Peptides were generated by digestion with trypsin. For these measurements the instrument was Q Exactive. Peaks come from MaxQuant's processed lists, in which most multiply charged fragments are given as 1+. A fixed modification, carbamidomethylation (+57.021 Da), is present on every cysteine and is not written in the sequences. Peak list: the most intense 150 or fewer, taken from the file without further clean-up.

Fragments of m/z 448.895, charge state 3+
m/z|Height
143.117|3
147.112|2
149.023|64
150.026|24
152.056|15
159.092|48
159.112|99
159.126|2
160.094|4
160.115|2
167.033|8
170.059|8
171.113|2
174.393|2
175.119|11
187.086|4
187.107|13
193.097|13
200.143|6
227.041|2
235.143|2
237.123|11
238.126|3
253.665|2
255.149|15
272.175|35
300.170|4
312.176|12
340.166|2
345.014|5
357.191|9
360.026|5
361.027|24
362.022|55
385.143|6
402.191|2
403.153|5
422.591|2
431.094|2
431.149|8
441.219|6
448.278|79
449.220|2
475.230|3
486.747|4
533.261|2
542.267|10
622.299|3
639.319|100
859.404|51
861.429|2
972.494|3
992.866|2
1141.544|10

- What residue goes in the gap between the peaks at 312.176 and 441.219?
  The spacing comes out at 129.043. That corresponds to glutamate (E), residue mass 129.043.

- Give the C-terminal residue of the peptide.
  R (arginine).

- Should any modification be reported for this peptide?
  No, there is none to report.

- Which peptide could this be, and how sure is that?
  #1 SVWLGYPTEHR 99%

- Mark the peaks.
  int. LG-28: 143.117
imm(W): 159.092
a2: 159.112
imm(W) iso1: 160.094
a2 iso1: 160.115
int. LG: 171.113
y1: 175.119
b2: 187.107
int. WL-28: 272.175
int. WL: 300.170
y2: 312.176
int. WLG: 357.191
y3: 441.219
y8^2+: 486.747
y4: 542.267
y5-17: 622.299
y5: 639.319
y7: 859.404
y8: 972.494
y9-17: 1141.544

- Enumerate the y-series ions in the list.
  y1, y2, y3, y4, y5, y7 and y8.

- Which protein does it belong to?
  Translocating chain-associated membrane protein (tram-1, Q9XXK7), residues 160 to 170.

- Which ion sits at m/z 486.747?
  You are looking at y8^2+ at m/z 486.747, which corresponds to the last 8 residues (LGYPTEHR), charge 2+.

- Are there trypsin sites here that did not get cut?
  None were missed.